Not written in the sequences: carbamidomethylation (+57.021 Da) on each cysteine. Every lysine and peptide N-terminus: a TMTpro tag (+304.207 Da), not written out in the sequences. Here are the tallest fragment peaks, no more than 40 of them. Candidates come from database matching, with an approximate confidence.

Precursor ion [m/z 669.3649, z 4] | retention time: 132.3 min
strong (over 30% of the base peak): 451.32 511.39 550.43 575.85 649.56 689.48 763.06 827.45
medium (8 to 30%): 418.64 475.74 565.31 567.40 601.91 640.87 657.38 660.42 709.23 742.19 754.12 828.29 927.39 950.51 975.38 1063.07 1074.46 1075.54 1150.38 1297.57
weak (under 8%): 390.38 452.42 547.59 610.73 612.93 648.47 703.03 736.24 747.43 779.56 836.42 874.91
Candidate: IFTLGNAEFPVSWDNEVK, probability 99%
Modified residues: only the fixed ones | Formula: C112[13C]14H190N24[15N]4O35 | Mass error: +0.2 ppm | Share of listed intensity explained: 72% | Bond coverage: 10 of 17 | From protein: Actin-histidine N-methyltransferase (Setd3, Q91WC0) | Location: 408-425 | Measured neutral mass: 2673.430 Da | Order not fixed by the main ion series: I1-F2, T3-L4, P10-V11, S12-E16
Ions assigned: 451.32 y1 +K; 550.43 y2 +V; 689.48 y9++; 763.06 y10++ +F; 827.45 y11++ +E; 565.31 b2 +IF; 779.56 b4 +TL; 836.42 b5 +G; 950.51 b6 +N; 475.74 b6++; 511.39 b7++ +A; 1150.38 b8 +E; 575.85 b8++; 1297.57 b9 +F; 649.56 b9++; 747.43 b11++ +PV; 1063.07 b16++; 754.12 y10-H2O++; 648.47 b3-H2O; 874.91 b13-H2O++; 452.42 y1 iso1

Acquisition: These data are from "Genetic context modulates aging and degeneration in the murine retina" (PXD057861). The sample under study is from Mus musculus. Sample details: material: retina; mixed conditions: nine mouse strains at 4, 12 and 18 months, both sexes, plus pooled carrier channel. The digesting enzyme was trypsin. The peptide ions were fragmented by CID; the mass spectrometer was Orbitrap Eclipse. Fragment tolerance: 0.5 m/z.